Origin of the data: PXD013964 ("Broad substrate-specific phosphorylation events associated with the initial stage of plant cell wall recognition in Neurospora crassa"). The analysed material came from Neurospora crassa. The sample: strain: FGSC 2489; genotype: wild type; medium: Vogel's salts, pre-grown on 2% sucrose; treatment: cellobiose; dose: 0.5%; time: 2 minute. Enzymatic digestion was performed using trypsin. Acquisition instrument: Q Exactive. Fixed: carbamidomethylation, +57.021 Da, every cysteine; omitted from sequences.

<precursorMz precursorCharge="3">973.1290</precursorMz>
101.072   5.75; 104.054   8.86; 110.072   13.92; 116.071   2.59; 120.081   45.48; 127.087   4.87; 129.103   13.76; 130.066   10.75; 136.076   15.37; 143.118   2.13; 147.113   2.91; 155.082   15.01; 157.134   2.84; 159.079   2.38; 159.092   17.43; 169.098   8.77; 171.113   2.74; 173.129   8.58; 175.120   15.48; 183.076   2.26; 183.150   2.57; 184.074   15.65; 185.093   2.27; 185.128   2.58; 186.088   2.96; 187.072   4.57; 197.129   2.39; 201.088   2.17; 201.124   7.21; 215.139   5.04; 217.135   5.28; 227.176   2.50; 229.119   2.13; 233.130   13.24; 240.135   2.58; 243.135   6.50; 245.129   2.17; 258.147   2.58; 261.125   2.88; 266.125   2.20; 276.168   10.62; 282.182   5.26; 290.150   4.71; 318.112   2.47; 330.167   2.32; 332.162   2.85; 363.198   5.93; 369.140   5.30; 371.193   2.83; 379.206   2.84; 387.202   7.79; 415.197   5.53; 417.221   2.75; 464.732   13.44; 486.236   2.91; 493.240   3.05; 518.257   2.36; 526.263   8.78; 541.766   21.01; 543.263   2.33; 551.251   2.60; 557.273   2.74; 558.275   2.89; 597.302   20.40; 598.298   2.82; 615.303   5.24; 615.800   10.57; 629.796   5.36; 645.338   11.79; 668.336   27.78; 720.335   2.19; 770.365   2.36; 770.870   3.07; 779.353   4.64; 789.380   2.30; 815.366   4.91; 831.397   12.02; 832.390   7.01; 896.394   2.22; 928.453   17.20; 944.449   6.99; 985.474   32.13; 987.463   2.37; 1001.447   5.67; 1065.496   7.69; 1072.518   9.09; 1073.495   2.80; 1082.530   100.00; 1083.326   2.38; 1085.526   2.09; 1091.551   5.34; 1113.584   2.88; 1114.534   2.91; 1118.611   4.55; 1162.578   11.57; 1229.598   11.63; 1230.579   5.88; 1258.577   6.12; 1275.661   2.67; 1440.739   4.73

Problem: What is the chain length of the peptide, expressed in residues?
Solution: Number of residues: 26.

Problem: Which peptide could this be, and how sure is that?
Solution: SGLGTDYLHQWIEGMFPGPYAAYSTR
Match confidence: 0.99
Alternatives: n/a

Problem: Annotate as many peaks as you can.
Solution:
175.120: y1
276.168: y2
363.198: y3
526.263: y4
597.302: y5
668.336: y6
831.397: y7
928.453: y8
464.732: y8^2
985.474: y9
493.240: y9^2
1082.530: y10
541.766: y10^2
1229.598: y11
615.303: y11^2
987.463: y17^2
258.147: b3
944.449: b9
1072.518: b10
1258.577: b11
629.796: b11^2
290.150: y5-18^2
1065.496: y10-17
240.135: b3-18
789.380: b8-18
770.365: b14-18^2
770.870: b14-17^2
127.087: int. PG-28
143.118: int. GL-28
155.082: int. PG
171.113: int. GL
187.072: int. EG
215.139: int. IE-28
217.135: int. FP-28
233.130: int. PY-28
243.135: int. IE
245.129: int. FP
261.125: int. PY
266.125: int. HQ
318.112: int. EGM
332.162: int. PYA
415.197: int. PGPY
486.236: int. WIEG
557.273: int. QWIE
101.072: imm Q
104.054: imm M
110.072: imm H
120.081: imm F
136.076: imm Y
159.092: imm W

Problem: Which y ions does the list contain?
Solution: y1, y2, y3, y4, y5, y6, y7, y8, y9, y10, y11 and y17.